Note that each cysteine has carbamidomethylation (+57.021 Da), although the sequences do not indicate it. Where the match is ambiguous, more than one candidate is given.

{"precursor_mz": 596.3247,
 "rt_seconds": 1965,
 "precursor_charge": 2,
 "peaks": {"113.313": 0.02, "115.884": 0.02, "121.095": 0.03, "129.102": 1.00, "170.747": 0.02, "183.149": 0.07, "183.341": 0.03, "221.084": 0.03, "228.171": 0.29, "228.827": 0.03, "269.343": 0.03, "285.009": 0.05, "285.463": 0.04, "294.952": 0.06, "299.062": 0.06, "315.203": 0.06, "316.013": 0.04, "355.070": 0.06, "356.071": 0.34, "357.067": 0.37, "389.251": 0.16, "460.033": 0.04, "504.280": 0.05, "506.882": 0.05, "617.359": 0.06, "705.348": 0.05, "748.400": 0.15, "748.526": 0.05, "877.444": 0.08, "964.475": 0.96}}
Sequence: VKSEMIDITR [0.99]
Mods: none | Matched intensity: 42% | Organism: Homo sapiens
Explained peaks:
b2 228.171
b3 315.203
y3 389.251
y4 504.280
y5 617.359
y6 748.400
y7 877.444
y8 964.475

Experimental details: Taxon: Homo sapiens. Peptides were generated by digestion with trypsin. The data were collected using HCD fragmentation.